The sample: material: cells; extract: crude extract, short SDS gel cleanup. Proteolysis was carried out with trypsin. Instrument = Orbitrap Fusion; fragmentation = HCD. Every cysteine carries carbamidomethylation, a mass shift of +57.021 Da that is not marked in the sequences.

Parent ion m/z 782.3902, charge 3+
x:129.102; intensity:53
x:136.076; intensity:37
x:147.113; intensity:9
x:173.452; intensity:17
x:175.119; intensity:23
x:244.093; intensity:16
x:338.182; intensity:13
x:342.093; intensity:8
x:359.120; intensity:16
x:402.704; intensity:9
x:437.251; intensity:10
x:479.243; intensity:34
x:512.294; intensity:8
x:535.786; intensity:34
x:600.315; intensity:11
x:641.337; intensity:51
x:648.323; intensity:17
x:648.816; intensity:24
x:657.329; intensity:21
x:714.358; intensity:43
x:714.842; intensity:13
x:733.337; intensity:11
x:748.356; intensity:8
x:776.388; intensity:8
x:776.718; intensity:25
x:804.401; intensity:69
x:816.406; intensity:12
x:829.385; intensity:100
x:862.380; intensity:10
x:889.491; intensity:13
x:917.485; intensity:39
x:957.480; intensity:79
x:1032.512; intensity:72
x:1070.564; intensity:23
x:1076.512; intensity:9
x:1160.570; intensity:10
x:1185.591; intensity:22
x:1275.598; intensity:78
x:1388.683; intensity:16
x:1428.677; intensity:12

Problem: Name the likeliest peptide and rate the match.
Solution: GRLNAEYIDQDIKDNYVYR (very high, 99%)

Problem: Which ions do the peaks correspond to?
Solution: {"y1 +R": 175.12, "y2 +Y": 338.18, "y3 +V": 437.25, "y4 +Y": 600.32, "y5 +N": 714.36, "y6 +D": 829.39, "y7 +K": 957.48, "y7 2+": 479.24, "y8 +I": 1070.56, "y8 2+": 535.79, "y9 +D": 1185.59, "y10 2+ +Q": 657.33, "y11 +D": 1428.68, "y11 2+": 714.84, "b5": 512.29, "b6 +E": 641.34, "b7 +Y": 804.40, "b7 2+": 402.70, "b8 +I": 917.49, "b9 +D": 1032.51, "b10 +Q": 1160.57, "b11 +D": 1275.60, "b12 +I": 1388.68, "b14 2+ +KD": 816.41, "y10-H2O 2+": 648.32, "y10-NH3 2+": 648.82, "a8": 889.49, "parent-H2O 3+": 776.39, "parent-NH3 3+": 776.72, "internal DQ": 244.09, "internal DQD": 359.12, "immonium Y": 136.08}

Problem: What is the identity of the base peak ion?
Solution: The ion observed at m/z 829.385 is y6. It represents the last 6 residues (DNYVYR), charge 1+.

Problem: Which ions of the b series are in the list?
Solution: b5, b6, b7, b8, b9, b10, b11, b12 and b14.

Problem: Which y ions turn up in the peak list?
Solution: y1, y2, y3, y4, y5, y6, y7, y8, y9, y10 and y11.